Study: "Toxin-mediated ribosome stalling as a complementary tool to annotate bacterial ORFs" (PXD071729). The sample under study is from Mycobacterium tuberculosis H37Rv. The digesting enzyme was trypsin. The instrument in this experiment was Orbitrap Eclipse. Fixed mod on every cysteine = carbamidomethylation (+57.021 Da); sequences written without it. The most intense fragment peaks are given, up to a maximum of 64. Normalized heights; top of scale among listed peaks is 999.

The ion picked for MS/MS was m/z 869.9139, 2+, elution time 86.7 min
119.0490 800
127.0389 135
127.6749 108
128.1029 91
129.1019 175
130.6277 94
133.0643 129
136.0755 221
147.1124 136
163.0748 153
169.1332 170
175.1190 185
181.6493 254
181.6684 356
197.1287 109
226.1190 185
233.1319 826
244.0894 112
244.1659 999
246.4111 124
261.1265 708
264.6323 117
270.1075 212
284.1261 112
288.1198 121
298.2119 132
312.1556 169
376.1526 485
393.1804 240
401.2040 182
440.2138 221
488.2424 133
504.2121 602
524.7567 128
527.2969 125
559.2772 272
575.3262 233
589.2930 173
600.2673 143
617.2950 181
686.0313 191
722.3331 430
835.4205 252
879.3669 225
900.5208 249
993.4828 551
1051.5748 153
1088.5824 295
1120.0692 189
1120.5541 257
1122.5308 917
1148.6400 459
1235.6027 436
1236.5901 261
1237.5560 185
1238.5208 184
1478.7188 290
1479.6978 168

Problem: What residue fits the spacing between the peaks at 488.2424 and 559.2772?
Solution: It works out to 71.0348, which fits alanine (A) (residue mass 71.0371).

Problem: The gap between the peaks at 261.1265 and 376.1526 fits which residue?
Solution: The two peaks differ by 115.0261; this matches aspartate (D), residue mass 115.0269.

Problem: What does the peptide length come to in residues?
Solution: Number of residues: 15.

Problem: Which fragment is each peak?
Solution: 147.11 (y1+ +K) | 244.17 (y2+ +P) | 488.24 (y4+ +ED) | 559.28 (y5+ +A) | 722.33 (y6+ +Y) | 835.42 (y7+ +L) | 993.48 (y9+ +SA) | 1122.53 (y10+ +E) | 1235.60 (y11+ +I) | 1478.72 (y13+ +DQ) | 261.13 (b2+ +M(+15.99)L) | 376.15 (b3+ +D) | 504.21 (b4+ +Q) | 617.30 (b5+ +I) | 129.10 (y1-H2O+) | 197.13 (b2-CH4SO+) | 312.16 (b3-CH4SO+) | 440.21 (b4-CH4SO+) | 600.27 (b5-NH3+) | 233.13 (a2+) | 270.11 (int(ESA-H2O)) | 288.12 (int(ESA)) | 401.20 (int(IESA)) | 136.08 (imm. Y)

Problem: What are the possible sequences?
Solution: M(+15.99)LDQIESALYAEDPK
Confidence: 0.99
Alternative assignments: none

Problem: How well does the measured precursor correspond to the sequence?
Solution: m/z calculated: 869.9138. Resulting error: +0.1 ppm.

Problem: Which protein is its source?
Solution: Probable conserved transmembrane protein (Rv2169c, O53503), residues 10 to 24.

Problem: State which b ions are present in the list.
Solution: b2, b3, b4 and b5.